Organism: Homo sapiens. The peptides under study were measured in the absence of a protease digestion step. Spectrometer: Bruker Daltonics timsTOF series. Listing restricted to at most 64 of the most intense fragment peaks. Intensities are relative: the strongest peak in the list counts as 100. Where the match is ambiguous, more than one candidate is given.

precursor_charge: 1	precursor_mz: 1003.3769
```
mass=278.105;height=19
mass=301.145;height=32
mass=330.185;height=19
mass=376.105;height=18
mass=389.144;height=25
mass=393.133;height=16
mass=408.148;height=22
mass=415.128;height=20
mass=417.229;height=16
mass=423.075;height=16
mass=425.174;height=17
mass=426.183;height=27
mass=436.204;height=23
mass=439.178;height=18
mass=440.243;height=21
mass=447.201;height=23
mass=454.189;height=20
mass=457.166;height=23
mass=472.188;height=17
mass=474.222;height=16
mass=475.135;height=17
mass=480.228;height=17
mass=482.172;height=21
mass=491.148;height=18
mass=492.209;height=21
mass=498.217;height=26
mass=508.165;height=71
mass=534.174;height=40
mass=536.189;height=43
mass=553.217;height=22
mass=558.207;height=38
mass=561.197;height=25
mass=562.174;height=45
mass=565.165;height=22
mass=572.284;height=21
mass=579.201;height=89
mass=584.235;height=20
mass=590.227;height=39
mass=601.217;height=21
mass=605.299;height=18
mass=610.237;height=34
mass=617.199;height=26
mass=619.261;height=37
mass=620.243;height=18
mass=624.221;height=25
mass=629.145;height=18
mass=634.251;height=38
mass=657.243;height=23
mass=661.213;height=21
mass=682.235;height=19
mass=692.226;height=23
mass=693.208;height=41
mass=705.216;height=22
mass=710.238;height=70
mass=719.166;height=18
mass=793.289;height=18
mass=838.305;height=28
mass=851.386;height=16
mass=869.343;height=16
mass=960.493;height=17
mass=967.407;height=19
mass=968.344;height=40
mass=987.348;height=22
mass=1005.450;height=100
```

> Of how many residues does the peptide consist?
A total of 8 residues.

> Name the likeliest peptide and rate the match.
1. NYDDAMQF (very strong, 99%)

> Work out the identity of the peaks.
425.174: y3
278.105: b2
393.133: b3
508.165: b4
579.201: b5
710.238: b6
838.305: b7
491.148: b4-NH3
561.197: b5-H2O
562.174: b5-NH3
692.226: b6-H2O
693.208: b6-NH3
682.235: a6

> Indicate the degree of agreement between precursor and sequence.
The theoretical m/z is 1003.3826, which gives an error of -5.7 ppm.

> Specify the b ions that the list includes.
b2, b3, b4, b5, b6 and b7.